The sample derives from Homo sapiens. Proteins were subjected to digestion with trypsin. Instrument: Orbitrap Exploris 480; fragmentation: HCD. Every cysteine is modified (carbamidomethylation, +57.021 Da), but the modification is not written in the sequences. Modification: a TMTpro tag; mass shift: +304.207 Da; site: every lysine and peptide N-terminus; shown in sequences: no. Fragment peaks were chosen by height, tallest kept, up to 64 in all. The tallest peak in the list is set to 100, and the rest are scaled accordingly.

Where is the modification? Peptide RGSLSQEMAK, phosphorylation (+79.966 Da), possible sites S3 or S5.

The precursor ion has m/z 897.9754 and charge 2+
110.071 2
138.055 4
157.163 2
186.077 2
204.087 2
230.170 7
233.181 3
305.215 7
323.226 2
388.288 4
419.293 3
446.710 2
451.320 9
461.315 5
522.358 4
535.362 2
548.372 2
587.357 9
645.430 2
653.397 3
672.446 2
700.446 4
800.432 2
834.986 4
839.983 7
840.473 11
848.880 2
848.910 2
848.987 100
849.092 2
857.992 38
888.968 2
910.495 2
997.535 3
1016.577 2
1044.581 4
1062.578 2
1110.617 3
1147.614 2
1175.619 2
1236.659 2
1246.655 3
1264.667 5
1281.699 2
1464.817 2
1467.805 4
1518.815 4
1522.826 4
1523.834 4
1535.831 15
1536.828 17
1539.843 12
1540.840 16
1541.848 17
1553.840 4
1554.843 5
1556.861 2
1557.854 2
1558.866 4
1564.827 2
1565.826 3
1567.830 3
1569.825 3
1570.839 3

Site assignment: S3 (RGS(ph)LSQEMAK). The ion evidence from y6 at 997.535 and y7 at 1110.617 matches a modified S3 and not a modification on S5.

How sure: 0.99
What each peak is: 848.987 (precursor-H3PO4^2+); 451.320 (y1); 587.357 (b3-H3PO4); 305.215 (cleaved tag); 461.315 (b1); 522.358 (y2); 700.446 (b4-H3PO4); 1044.581 (b7-H3PO4); 997.535 (y6); 1246.655 (b9-H3PO4); 1110.617 (y7); 653.397 (y3); 888.968 (precursor-H2O^2+); 1236.659 (y9-H3PO4); 910.495 (y5); 1175.619 (b8-H3PO4)